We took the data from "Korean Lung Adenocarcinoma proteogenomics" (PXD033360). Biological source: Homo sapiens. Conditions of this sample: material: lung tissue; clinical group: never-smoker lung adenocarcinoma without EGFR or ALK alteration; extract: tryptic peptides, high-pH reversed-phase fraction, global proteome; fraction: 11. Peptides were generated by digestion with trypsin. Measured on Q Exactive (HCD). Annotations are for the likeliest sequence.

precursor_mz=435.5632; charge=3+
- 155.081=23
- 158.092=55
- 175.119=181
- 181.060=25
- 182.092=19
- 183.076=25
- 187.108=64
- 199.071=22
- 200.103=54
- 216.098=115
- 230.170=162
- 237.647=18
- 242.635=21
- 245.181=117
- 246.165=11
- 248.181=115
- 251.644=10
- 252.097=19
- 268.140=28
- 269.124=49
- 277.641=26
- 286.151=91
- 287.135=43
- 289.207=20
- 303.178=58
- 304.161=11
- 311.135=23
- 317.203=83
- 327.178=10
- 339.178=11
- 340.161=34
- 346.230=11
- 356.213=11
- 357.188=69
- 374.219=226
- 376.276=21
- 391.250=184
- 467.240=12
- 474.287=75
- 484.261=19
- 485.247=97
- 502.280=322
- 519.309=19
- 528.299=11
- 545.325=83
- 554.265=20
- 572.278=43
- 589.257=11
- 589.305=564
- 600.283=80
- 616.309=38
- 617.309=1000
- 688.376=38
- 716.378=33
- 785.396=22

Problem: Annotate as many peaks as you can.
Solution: {"y1-NH3": 158.092, "y1": 175.119, "int VS": 187.108, "int QA": 200.103, "int SQ": 216.098, "cleaved tag": 230.170, "int SQA-H2O": 269.124, "y2-NH3": 286.151, "int SQA": 287.135, "a1": 289.207, "y2": 303.178, "b1": 317.203, "a2": 346.230, "b2-H2O": 356.213, "y3-NH3": 357.188, "b2": 374.219, "a3": 474.287, "y4-H2O": 484.261, "b3": 502.280, "y5-NH3": 572.278, "y5": 589.305, "b4-NH3": 600.283, "b4": 617.309, "y6": 688.376, "b5": 716.378, "b6-H2O": 785.396}

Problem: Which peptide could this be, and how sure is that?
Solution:
1. (tmt)-SGQDVSQAQR, 0.99

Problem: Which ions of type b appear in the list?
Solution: b1, b2, b3, b4 and b5.